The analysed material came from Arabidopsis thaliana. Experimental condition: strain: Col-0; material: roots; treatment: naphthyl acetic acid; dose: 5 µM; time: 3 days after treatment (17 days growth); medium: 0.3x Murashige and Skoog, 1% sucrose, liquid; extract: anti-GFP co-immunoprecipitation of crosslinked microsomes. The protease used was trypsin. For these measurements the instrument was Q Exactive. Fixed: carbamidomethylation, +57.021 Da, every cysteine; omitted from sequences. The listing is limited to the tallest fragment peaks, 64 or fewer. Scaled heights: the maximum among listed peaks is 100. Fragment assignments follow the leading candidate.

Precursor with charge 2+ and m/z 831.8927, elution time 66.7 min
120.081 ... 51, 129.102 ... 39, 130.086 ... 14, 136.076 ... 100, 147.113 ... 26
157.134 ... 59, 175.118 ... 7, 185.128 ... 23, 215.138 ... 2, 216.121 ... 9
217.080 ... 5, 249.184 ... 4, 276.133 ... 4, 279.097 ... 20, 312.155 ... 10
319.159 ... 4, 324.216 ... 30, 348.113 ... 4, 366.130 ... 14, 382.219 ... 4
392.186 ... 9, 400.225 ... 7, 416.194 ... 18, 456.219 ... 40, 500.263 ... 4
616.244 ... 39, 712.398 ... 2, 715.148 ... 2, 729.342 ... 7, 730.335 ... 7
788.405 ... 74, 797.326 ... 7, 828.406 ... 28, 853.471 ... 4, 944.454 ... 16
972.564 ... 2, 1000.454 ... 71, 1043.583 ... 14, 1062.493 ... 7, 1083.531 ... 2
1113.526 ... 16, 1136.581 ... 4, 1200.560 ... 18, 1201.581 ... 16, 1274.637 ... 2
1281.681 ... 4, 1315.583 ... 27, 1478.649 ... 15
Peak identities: 147.113 (y1+), 319.159 (y3+), 456.219 (y4+), 616.244 (y5+), 729.342 (y6+), 828.406 (y7+), 1000.454 (y9+), 1113.526 (y10+), 1200.560 (y11+), 1315.583 (y12+), 1478.649 (y13+), 185.128 (b2+), 129.102 (y1-H2O+), 130.086 (y1-NH3+), 157.134 (a2+), 279.097 (int. YD), 366.130 (int. YDS), 136.076 (imm Y)
Top hit: ALYDSLGDVICHGDK (prob. 0.99)
Monoisotopic mass: 1661.7719 Da; Precursor error: -0.6 ppm; Matched intensity: 63%; Cleavages seen: 11 of 14; Precursor neutral mass: 1661.771 Da